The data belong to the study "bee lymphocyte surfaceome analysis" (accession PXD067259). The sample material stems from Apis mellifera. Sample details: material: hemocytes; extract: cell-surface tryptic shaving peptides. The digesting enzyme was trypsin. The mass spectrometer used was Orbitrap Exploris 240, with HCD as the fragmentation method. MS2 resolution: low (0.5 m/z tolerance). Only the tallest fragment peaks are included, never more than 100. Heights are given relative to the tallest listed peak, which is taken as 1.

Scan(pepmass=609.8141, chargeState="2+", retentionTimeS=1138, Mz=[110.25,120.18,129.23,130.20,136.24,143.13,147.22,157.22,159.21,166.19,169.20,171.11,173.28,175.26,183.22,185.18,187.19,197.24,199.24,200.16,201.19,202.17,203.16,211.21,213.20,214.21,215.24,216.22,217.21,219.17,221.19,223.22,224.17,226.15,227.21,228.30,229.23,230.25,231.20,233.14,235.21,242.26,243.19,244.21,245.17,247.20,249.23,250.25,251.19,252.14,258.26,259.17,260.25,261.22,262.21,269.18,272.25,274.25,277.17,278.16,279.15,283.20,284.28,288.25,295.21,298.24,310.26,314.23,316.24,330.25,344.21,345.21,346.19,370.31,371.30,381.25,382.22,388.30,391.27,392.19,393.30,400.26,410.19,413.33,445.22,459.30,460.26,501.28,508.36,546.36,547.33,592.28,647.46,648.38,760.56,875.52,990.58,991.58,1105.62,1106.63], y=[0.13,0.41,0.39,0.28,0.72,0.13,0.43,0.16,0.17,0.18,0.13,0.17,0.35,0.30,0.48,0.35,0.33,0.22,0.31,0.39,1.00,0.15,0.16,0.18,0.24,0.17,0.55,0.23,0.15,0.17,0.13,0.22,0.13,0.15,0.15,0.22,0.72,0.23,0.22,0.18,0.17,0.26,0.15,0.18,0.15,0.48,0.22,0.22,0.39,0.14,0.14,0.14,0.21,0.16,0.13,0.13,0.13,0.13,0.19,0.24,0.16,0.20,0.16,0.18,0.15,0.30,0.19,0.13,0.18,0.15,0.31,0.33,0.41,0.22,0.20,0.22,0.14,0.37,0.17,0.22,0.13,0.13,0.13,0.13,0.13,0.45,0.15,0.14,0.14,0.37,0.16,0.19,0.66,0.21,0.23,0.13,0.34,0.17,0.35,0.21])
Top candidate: IDDDITSAQLK (prob. 0.99)
Mods: none | Precursor error: -0.2 ppm | Bonds covered: 9 of 10 | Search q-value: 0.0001 | Source protein: G kinase-anchoring protein 1 (411970, A0A7M7R7C1) | Organism: Apis mellifera | Order not fixed by the main ion series: S7-A8
Interpreted peaks: 201.19 -> a2, 229.23 -> b2, 647.46 -> y6, 459.30 -> y4 or b4, 147.22 -> y1, 129.23 -> y1-H2O, 546.36 -> y5, 388.30 -> y3, 1105.62 -> y10, 990.58 -> y9, 344.21 -> b3, 242.26 -> y2-H2O, 760.56 -> y7, 370.31 -> y3-H2O, 260.25 -> y2, 648.38 -> y6 M+1, 1106.63 -> y10 M+1, 211.21 -> b2-H2O, 316.24 -> a3, 991.58 -> y9 M+1, 547.33 -> y5 M+1, 875.52 -> y8